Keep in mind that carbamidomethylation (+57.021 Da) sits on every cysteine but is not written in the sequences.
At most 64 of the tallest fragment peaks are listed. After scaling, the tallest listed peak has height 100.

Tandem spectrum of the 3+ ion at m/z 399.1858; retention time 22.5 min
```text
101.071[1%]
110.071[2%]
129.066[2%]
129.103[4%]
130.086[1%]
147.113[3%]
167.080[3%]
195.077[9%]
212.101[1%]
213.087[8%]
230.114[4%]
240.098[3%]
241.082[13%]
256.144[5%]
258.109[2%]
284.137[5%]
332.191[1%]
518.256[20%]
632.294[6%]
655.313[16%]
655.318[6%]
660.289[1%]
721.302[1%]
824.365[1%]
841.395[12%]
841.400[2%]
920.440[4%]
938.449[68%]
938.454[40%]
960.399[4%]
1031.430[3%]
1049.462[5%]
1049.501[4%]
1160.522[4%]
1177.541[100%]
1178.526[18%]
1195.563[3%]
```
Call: QEPWHGENAK
Estimated probability: 0.99
Error: -5.2 ppm
Share of listed intensity explained: 44%
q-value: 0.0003
Precursor neutral mass: 1194.536 Da
Annotation:
```text
101.071[1%] a1
110.071[2%] H immonium
129.066[2%] n/a
129.103[4%] y1-18
130.086[1%] y1-17
147.113[3%] y1
167.080[3%] n/a
195.077[9%] n/a
212.101[1%] n/a
213.087[8%] n/a
230.114[4%] a2
240.098[3%] b2-18
241.082[13%] b2-17
256.144[5%] int. PW-28
258.109[2%] b2
284.137[5%] int. PW
332.191[1%] y3
518.256[20%] y5
632.294[6%] n/a
655.313[16%] n/a
655.318[6%] y6
660.289[1%] b5-18
721.302[1%] int. PWHGEN
824.365[1%] y7-17
841.395[12%] y7
841.400[2%] n/a
920.440[4%] y8-18
938.449[68%] y8
938.454[40%] n/a
960.399[4%] b8-18
1031.430[3%] b9-18
1049.462[5%] b9
1049.501[4%] n/a
1160.522[4%] n/a
1177.541[100%] n/a
1178.526[18%] n/a
1195.563[3%] n/a
```

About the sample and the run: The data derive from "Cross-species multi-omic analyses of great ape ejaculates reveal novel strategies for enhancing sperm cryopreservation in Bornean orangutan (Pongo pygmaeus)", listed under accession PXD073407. Species in the dataset: Pan troglodytes and Pongo pygmaeus. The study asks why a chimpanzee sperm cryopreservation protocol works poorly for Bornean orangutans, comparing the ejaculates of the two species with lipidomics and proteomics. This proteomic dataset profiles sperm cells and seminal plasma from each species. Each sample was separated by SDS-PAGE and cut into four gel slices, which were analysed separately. Conditions of this sample: material: seminal plasma. The peptides come from proteins digested with trypsin. MS used: Orbitrap Fusion.